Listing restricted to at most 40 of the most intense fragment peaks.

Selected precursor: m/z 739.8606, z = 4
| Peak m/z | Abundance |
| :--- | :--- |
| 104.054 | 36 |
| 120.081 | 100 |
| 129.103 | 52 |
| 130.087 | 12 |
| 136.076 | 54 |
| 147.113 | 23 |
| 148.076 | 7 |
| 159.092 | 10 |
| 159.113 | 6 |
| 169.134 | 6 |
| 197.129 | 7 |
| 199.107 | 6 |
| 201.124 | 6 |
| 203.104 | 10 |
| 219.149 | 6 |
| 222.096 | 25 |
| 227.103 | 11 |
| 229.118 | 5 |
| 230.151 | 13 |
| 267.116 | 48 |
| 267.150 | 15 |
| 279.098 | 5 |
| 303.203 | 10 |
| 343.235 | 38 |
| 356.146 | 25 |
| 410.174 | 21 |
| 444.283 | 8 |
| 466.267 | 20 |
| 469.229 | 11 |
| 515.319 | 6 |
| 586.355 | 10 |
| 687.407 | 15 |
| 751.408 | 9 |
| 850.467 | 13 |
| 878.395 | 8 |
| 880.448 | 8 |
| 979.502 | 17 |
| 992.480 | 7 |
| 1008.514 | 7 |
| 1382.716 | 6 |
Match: MYDSVTKTEEDFKNFLQEWVYGVK, 90%
Molecular formula: C136H198N30O42S
Calculated monoisotopic mass: 2955.4001 Da
Mass error: +4.5 ppm
Bond coverage: 7 of 23
Marked peaks: 147.113 (y1) | 303.203 (y3) | 466.267 (y4) | 751.408 (y6) | 880.448 (y7) | 1008.514 (y8) | 1382.716 (y11) | 129.103 (y1-H2O) | 130.087 (y1-NH3) | 267.116 (a2) | 201.124 (int. VT) | 230.151 (int. TK) | 279.098 (int. YD) | 104.054 (imm(M)) | 120.081 (imm(F)) | 136.076 (imm(Y)) | 159.092 (imm(W))
Likely also present: FFDLPEEIFVEYTAATPVK (3+, m/z 739.38): 343.235 (y3) | 410.174 (b3) | 444.283 (y4) | 515.319 (y5) | 586.355 (y6) | 687.407 (y7) | 850.467 (y8) | 878.395 (b7)

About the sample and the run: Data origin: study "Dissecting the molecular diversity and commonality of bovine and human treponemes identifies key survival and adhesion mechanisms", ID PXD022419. The proteins were cleaved with trypsin. Spectrometer: Q Exactive.